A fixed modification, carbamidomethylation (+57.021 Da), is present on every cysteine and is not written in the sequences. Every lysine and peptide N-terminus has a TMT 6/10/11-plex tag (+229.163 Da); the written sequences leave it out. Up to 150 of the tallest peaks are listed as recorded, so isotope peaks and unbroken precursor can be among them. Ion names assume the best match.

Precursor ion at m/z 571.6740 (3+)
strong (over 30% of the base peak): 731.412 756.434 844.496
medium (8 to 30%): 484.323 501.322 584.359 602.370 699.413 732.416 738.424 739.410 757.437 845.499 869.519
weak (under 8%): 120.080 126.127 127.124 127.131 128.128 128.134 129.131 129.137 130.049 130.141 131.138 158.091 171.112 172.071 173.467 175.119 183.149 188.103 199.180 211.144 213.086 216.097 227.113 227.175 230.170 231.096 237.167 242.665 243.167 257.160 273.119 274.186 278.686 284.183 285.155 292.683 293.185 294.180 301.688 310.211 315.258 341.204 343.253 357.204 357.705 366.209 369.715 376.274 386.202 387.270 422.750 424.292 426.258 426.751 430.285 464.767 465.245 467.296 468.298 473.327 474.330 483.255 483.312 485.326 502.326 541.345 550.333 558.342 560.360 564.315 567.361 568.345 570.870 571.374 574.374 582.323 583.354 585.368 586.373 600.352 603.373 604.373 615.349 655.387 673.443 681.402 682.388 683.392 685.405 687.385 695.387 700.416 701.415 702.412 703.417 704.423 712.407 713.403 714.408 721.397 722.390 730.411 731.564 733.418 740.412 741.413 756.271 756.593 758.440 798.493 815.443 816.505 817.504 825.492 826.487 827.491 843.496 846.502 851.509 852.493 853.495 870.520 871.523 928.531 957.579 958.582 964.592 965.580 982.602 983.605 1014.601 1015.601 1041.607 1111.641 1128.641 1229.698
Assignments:
y1 +R: 175.119
y2 +V: 274.186
y3 +L: 387.270
y4 +P: 484.323
y4++: 242.665
y6 +NT: 699.413
y7 +G: 756.434
y8 +I: 869.519
y9 +L: 982.602
y10 +E: 1111.641
b1 +L: 343.253
b2 +S: 430.285
b3 +A: 501.322
b4 +T: 602.370
b5 +E: 731.412
b6 +L: 844.496
b7 +I: 957.579
b8 +G: 1014.601
b9 +N: 1128.641
b10 +T: 1229.698
y1-NH3: 158.091
y2-NH3: 257.160
y4-NH3: 467.296
y5-H2O: 567.361
y5-NH3: 568.345
y5-H2O++: 284.183
y6-H2O: 681.402
y6-NH3: 682.388
y6-H2O++: 341.204
y7-H2O: 738.424
y7-NH3: 739.410
y7-H2O++: 369.715
y8-H2O: 851.509
y8-NH3: 852.493
y8-H2O++: 426.258
y8-NH3++: 426.751
y9-H2O: 964.592
y9-NH3: 965.580
b3-H2O: 483.312
b4-H2O: 584.359
b5-H2O: 713.403
b6-H2O: 826.487
a1: 315.258
a3: 473.327
a4: 574.374
a5: 703.417
a6: 816.505
int IG: 171.112
int GN: 172.071
int PL-CO: 183.149
int NT-CO: 188.103
int LI-CO: 199.180
int PL: 211.144
int TE-H2O: 213.086
int NT: 216.097
int LI: 227.175
int TE: 231.096
int GNT: 273.119
int IGN: 285.155
int PLV: 310.211
int IGNT: 386.202
whole tag: 230.170
tag reporter: 126.127
tag reporter: 127.124
tag reporter: 127.131
tag reporter: 128.128
tag reporter: 128.134
tag reporter: 129.131
tag reporter: 129.137
tag reporter: 130.141
tag reporter: 131.138
y4++ isotope: 243.167
y4-NH3 isotope: 468.298
a3 isotope: 474.330
y4 isotope: 485.326
b3 isotope: 502.326
b4-H2O isotope: 585.368
b4-H2O 2nd isotope: 586.373
b4 isotope: 603.373
b4 2nd isotope: 604.373
y6-NH3 isotope: 683.392
y6 isotope: 700.416
y6 2nd isotope: 701.415
a5 isotope: 704.423
b5-H2O isotope: 714.408
b5 isotope: 732.416
b5 2nd isotope: 733.418
y7-NH3 isotope: 740.412
y7-NH3 2nd isotope: 741.413
y7 isotope: 757.437
y7 2nd isotope: 758.440
a6 isotope: 817.504
b6-H2O isotope: 827.491
b6 isotope: 845.499
b6 2nd isotope: 846.502
y8-NH3 isotope: 853.495
y8 isotope: 870.520
y8 2nd isotope: 871.523
b7 isotope: 958.582
y9 isotope: 983.605
b8 isotope: 1015.601
ID: LSATELIGNTPLVR
Certainty: 99%
Modified residues: only the fixed ones; Elemental formula: C73[13C]4H134N19[15N]O23; Calculated mass: 1712.0035 Da; Precursor mass error: -2.0 ppm; Matched intensity: 91%; Bond coverage: 13 of 13; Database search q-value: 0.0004; Organism: Chaetomium thermophilum; Measured neutral mass: 1712.000 Da; Residues whose order the peaks leave open: none

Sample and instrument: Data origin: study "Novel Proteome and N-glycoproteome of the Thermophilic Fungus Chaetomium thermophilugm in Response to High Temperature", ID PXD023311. Sample species: Thermochaetoides thermophila. Sample conditions: strain: CGMCC 3.17990; material: mycelium; medium: CCM medium; time: 3 days growth; temperature: 30, 50 and 55 °C mixed in one TMT set; fraction: 2. Enzymatic digestion was performed using trypsin. MS2 spectra: HCD, acquired on Q Exactive Plus.